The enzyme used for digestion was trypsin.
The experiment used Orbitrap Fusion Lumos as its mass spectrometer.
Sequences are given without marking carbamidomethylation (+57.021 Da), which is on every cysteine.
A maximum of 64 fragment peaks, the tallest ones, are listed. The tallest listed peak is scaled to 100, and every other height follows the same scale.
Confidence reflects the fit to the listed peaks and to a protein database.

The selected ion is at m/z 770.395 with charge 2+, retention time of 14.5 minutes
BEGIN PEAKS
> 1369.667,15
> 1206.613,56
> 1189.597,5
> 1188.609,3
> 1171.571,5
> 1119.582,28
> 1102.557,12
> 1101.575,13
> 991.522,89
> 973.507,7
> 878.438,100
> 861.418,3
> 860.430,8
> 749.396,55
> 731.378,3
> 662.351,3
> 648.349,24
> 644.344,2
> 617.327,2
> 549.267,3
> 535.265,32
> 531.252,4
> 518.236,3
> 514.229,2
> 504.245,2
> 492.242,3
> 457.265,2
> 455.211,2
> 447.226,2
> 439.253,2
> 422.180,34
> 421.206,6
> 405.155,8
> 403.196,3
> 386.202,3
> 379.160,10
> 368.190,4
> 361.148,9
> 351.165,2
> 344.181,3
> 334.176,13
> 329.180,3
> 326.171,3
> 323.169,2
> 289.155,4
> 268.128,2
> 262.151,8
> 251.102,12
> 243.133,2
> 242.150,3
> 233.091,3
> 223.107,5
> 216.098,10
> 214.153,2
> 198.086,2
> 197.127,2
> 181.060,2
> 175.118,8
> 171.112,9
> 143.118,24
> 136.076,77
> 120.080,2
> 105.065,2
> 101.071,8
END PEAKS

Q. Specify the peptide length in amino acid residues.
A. 13 residues in total.

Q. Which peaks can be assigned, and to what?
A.
  175.118 y1
  262.151 y2
  422.180 y3
  535.265 y4
  648.349 y5
  749.396 y6
  878.438 y7
  991.522 y8
  1119.582 y9
  1206.613 y10
  1369.667 y11
  171.112 b2
  334.176 b3
  421.206 b4
  549.267 b5
  662.351 b6
  405.155 y3-NH3
  518.236 y4-NH3
  731.378 y6-H2O
  860.430 y7-H2O
  861.418 y7-NH3
  973.507 y8-H2O
  1102.557 y9-NH3
  1188.609 y10-H2O
  1189.597 y10-NH3
  403.196 b4-H2O
  531.252 b5-H2O
  644.344 b6-H2O
  1101.575 b10-NH3
  143.118 a2
  198.086 int(SQ-H2O)
  214.153 int(QL-CO)
  216.098 int(SQ)
  223.107 int(YS-CO)
  233.091 int(YS-H2O)
  242.150 int(QL)
  243.133 int(LE)
  251.102 int(YS)
  326.171 int(LET-H2O)
  329.180 int(SQL)
  344.181 int(LET)
  361.148 int(YSQ-H2O)
  379.160 int(YSQ)
  457.265 int(LETL)
  492.242 int(IYSQ)
  101.071 Imm-Q
  136.076 Imm-Y

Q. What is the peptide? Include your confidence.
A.
1) GIYSQLETLICSR: almost certain, 99%